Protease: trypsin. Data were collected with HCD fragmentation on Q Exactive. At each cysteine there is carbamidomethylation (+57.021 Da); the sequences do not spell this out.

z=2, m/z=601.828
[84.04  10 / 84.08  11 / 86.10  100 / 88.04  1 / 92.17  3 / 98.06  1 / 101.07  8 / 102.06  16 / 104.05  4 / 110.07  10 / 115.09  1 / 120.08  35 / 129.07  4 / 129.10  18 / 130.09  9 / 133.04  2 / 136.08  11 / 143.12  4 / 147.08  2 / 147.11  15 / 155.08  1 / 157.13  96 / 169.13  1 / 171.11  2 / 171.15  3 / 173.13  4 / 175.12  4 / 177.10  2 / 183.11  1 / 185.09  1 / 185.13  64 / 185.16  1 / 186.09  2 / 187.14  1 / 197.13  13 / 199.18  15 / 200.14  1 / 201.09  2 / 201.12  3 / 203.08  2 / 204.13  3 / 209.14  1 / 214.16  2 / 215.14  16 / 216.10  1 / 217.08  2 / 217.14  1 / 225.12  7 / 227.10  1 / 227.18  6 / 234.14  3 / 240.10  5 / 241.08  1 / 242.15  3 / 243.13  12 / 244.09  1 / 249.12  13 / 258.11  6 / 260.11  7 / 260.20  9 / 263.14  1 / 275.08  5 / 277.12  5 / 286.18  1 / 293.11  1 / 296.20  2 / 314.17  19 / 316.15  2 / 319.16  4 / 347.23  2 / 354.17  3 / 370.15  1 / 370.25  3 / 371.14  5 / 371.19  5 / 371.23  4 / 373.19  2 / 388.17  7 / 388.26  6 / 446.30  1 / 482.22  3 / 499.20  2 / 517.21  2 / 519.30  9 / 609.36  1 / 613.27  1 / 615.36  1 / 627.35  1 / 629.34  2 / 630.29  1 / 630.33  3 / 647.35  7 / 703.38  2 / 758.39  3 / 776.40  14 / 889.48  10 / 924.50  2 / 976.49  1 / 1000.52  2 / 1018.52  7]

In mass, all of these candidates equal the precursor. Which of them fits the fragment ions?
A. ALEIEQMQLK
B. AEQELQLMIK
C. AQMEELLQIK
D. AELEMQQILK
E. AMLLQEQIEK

Answer: A
b and y ions matched to peaks: 10 for A, 3 for B, 3 for C, 5 for D and 2 for E.

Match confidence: firm
Ion assignments: immonium E-H2O (84.04); immonium K-NH3 (84.08); immonium L/I (86.10); immonium Q (101.07); immonium E (102.06); immonium M (104.05); y1-H2O (129.10); y1-NH3 (130.09); y1 (147.11); a2 (157.13); b2 (185.13); int QL-CO (214.16); int LE-CO (215.14); int LE-H2O (225.12); int EQ-H2O (240.10); int QL (242.15); int LE (243.13); int EQ (258.11); int QM (260.11); y2 (260.20); a3 (286.18); b3 (314.17); y3-H2O (370.25); int IEQ (371.19); y3-NH3 (371.23); int MQL (373.19); int QMQ (388.17); y3 (388.26); int EQMQ (517.21); y4 (519.30); y5-NH3 (630.33); y5 (647.35); y6-H2O (758.39); y6 (776.40); y7 (889.48); y8-H2O (1000.52); y8 (1018.52)